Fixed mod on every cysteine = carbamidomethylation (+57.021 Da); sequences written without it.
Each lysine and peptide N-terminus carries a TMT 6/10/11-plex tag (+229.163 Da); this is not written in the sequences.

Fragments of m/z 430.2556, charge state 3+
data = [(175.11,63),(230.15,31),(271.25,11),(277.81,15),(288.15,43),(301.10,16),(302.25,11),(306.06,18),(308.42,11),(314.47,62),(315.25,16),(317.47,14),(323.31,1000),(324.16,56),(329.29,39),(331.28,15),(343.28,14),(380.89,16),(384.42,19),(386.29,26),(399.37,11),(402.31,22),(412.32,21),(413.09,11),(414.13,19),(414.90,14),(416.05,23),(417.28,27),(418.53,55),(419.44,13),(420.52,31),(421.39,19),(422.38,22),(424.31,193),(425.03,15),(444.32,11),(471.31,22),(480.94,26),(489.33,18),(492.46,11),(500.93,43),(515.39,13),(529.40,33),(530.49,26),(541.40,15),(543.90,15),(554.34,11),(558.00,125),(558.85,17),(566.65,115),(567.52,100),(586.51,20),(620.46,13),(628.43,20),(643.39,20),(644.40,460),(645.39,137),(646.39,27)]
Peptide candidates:
1. VTVDSNLRR, 99%
Modified residues: only the fixed ones | Monoisotopic mass: 1287.7462 Da | Mass error: -0.9 ppm | Share of listed intensity explained: 60% | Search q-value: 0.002 | Protein's organism: Bos taurus | Order taken from the database: T2-V3, S5-R8
Annotated peaks:
175.11: y1
323.31: y5++
329.29: b1
402.31: a2
412.32: b2-H2O
424.31: precursor-H2O+++
480.94: y8++
529.40: b3
558.00: b8++
644.40: b4

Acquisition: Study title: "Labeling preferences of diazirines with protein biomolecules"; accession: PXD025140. The sample under study is from Homo sapiens. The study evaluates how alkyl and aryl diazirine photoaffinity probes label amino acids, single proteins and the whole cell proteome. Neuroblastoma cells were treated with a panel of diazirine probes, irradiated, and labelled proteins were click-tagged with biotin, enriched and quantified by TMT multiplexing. Experimental condition: strain: SK-N-SH; material: cells; extract: streptavidin enrichment of probe-labelled proteins, tryptic peptides; fraction: fraction 3. Proteins were proteolysed with trypsin. Note that the data were acquired on Orbitrap Fusion with CID fragmentation. Fragment m/z values are accurate only to about 0.5.